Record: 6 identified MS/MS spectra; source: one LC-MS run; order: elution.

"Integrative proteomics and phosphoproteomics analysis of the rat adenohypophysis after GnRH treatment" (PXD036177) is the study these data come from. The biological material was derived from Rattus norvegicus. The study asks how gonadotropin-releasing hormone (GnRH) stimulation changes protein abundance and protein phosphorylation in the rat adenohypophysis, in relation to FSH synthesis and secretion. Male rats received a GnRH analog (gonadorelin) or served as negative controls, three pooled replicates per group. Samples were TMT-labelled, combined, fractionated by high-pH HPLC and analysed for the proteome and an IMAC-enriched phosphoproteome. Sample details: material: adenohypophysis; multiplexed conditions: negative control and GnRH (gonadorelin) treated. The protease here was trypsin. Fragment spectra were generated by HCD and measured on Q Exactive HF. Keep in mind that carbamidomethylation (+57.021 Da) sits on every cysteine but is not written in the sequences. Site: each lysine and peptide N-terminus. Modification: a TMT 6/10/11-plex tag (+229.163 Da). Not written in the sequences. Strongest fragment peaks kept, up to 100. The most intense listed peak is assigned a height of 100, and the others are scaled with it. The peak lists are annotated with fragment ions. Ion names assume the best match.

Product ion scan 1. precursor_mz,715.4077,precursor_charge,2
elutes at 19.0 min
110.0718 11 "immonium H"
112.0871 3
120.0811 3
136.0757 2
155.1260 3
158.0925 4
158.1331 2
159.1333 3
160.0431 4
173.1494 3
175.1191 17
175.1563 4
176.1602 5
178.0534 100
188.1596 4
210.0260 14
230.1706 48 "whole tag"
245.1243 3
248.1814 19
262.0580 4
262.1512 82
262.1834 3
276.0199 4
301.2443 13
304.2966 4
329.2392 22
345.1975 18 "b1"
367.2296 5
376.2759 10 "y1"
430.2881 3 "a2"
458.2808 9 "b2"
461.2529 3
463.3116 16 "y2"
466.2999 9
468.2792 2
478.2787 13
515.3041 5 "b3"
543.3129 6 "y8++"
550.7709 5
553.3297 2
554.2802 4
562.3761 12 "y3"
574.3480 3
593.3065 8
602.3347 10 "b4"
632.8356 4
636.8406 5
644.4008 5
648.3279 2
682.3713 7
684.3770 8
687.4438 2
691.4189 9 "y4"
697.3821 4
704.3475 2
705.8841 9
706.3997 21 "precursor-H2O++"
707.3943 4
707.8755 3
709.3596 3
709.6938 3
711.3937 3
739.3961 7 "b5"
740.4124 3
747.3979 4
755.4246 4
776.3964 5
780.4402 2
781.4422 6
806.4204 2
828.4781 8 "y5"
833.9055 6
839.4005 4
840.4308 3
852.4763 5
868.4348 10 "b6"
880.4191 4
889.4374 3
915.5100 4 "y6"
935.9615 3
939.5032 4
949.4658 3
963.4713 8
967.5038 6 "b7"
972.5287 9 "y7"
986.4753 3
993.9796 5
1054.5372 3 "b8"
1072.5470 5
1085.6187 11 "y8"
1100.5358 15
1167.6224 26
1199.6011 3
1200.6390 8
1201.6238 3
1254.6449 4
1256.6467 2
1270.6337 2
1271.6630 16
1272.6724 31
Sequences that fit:
#1 DLGSHEVSK (99%)
Formula: C56[13C]8H106N14[15N]2O20
Calculated mass: 1428.7978 Da
Matched intensity: 27%
Backbone bonds with an ion: 8 of 8
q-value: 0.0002
Another precursor seems to contribute: VHSEVASLDSR (2+), giving 175.12 (y1); 262.15 (y2); 466.30 (b2); 553.33 (b3); 648.33 (y6); 682.37 (b4); 747.40 (y7); 781.44 (b5); 852.48 (b6); 963.47 (y9); 1100.54 (y10); 1167.62 (b9); 1254.64 (b10)

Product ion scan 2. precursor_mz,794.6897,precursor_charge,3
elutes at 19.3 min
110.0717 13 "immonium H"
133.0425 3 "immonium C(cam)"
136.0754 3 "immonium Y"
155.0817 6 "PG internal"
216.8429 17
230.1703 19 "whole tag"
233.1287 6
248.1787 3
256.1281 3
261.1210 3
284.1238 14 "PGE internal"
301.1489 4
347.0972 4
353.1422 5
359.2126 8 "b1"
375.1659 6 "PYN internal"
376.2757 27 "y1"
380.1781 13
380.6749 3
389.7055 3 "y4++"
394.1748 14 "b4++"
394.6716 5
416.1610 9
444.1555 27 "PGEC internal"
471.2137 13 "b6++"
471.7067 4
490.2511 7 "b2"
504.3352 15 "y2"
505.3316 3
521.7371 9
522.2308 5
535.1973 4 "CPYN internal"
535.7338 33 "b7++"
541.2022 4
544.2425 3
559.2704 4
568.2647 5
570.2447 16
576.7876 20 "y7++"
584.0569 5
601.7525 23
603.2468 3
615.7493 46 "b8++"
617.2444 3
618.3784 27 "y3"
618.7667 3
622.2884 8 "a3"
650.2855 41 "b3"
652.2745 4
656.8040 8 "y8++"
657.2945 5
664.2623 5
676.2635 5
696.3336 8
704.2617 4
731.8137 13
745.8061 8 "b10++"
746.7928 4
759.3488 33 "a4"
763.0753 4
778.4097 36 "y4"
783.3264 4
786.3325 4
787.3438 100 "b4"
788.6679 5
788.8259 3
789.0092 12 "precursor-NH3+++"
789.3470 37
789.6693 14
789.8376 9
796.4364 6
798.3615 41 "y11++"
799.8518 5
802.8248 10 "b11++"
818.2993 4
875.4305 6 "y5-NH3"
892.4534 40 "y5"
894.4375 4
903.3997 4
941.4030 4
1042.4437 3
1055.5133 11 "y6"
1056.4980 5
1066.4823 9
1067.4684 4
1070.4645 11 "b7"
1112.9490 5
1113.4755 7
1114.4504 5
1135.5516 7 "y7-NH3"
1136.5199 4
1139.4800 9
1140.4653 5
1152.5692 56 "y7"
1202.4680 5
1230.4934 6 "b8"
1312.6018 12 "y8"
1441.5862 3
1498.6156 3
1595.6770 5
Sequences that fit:
#1 EMCHPGECPYNCNQK (99%)
Formula: C92[13C]8H154N26[15N]2O31S4
Calculated mass: 2381.0427 Da
Matched intensity: 66%
Backbone bonds with an ion: 13 of 14
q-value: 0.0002

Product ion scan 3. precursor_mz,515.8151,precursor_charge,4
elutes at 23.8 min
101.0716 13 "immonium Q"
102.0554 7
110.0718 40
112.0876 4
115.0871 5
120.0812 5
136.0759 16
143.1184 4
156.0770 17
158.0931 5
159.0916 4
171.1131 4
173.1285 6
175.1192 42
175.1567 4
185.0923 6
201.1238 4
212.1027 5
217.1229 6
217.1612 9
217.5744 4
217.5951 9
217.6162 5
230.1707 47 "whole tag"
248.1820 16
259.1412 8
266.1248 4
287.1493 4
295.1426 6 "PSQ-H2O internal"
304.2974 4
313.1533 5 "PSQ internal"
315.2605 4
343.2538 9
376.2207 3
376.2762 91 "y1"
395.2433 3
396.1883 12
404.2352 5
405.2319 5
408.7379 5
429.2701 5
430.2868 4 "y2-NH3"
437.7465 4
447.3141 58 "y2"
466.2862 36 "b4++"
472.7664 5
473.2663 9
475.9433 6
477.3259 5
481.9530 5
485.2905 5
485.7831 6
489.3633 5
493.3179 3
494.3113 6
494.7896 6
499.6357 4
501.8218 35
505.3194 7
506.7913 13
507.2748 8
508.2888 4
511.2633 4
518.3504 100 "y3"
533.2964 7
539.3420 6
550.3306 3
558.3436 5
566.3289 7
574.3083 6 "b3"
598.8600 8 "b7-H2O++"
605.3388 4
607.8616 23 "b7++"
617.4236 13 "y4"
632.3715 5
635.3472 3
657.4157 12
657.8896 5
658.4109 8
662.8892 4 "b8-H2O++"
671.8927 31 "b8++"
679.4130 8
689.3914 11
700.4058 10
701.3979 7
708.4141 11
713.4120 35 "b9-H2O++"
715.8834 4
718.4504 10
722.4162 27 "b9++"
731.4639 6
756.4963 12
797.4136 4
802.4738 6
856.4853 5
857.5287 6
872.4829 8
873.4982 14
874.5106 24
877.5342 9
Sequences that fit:
#1 QTDKVPSQTVAAK (99%)
Formula: C82[13C]12H161N20[15N]3O27
Calculated mass: 2059.2246 Da
Matched intensity: 43%
Backbone bonds with an ion: 8 of 12
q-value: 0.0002
From protein: DNA topoisomerase 2 (Top2b, A0A8I5Y7L4)
Protein positions: 1470-1482

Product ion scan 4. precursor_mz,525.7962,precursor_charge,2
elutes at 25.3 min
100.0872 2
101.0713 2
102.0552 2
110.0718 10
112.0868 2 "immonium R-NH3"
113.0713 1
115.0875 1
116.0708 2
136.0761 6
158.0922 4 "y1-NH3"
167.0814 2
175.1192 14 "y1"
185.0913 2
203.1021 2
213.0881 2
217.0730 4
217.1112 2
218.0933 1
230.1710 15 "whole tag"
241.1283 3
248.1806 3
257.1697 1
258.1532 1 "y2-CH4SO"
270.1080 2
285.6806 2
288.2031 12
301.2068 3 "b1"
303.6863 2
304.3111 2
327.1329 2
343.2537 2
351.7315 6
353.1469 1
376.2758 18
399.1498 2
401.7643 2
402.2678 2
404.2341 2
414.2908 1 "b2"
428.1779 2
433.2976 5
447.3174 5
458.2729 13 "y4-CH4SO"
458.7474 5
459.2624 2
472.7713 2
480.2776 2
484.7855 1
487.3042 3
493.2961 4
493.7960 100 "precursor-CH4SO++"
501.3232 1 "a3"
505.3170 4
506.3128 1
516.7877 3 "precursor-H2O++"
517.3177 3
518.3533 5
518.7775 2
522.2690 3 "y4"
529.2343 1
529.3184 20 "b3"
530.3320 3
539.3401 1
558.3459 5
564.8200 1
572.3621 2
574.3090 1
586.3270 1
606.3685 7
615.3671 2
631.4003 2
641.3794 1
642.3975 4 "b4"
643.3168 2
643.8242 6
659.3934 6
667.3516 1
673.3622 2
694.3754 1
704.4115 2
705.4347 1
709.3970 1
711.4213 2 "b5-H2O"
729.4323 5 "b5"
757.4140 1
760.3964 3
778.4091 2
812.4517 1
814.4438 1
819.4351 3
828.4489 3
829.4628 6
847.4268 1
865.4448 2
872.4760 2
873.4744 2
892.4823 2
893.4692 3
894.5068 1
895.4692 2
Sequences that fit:
#1 ALDLSM[Oxidation]R (90%)
Formula: C41[13C]4H80N11[15N]O14S
Calculated mass: 1049.5742 Da
Matched intensity: 45%
Backbone bonds with an ion: 6 of 6
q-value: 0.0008

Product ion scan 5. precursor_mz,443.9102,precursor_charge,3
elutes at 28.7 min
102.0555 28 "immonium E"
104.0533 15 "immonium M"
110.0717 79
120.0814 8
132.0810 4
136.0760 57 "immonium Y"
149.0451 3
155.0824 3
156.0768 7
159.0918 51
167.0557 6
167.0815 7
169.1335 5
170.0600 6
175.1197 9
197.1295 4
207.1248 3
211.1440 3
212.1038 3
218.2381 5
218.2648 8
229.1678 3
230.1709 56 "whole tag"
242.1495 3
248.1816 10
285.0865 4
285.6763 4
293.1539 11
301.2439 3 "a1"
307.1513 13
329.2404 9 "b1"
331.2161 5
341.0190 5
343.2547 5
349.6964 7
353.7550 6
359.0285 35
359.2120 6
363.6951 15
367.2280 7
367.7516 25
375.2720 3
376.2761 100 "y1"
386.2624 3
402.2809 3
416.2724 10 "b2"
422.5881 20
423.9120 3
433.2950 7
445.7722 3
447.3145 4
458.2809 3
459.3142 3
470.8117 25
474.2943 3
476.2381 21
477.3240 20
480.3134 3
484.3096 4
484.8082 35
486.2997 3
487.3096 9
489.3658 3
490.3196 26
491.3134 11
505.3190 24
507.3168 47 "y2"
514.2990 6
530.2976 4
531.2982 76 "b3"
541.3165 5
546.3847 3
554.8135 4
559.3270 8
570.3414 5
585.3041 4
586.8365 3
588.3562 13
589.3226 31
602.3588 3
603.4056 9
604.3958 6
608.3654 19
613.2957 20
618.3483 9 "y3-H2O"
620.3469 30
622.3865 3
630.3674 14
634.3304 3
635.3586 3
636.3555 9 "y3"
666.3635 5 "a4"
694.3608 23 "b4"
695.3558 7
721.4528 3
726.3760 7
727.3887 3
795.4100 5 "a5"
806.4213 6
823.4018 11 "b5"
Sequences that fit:
#1 VSDYEMK (99%)
Formula: C53[13C]8H98N10[15N]2O18S
Calculated mass: 1328.7052 Da
Matched intensity: 36%
Backbone bonds with an ion: 6 of 6
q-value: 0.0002
From protein: Proliferating cell nuclear antigen (Pcna, P04961)
Protein positions: 111-117

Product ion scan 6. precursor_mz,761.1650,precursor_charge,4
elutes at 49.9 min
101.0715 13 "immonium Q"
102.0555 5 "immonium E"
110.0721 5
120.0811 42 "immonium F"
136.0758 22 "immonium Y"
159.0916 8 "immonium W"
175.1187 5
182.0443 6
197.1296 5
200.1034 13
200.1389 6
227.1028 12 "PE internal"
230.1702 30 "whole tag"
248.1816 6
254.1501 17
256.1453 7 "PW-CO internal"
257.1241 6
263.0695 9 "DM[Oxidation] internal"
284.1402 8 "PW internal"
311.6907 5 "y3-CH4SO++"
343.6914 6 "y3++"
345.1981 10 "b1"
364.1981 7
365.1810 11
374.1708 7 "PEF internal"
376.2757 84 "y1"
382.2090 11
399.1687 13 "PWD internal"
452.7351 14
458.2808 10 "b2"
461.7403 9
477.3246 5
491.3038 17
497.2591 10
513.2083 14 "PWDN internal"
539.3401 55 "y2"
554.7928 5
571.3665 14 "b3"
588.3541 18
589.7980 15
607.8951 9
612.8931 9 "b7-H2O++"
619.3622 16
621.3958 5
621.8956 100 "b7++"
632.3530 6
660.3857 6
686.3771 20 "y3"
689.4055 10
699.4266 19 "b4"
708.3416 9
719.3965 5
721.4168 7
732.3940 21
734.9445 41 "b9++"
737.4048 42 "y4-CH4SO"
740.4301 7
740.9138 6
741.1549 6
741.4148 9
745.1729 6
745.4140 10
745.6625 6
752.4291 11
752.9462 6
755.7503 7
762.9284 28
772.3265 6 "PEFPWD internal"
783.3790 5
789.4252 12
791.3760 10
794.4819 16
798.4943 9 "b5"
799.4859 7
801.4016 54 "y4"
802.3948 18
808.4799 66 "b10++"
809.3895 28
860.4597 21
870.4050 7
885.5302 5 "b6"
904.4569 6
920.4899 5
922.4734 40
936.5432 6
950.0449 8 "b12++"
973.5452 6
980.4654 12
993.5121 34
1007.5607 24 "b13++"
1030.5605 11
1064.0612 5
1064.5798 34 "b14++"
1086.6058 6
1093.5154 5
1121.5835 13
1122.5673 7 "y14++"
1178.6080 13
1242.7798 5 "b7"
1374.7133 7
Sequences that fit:
#1 DLLQVSKPEFPWDNIDM[Oxidation]YK (99%)
Formula: C132[13C]12H220N27[15N]3O39S
Calculated mass: 3040.6188 Da
Matched intensity: 55%
Backbone bonds with an ion: 16 of 18
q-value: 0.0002
From protein: Proenkephalin-A (Penk, P04094)
Protein positions: 67-85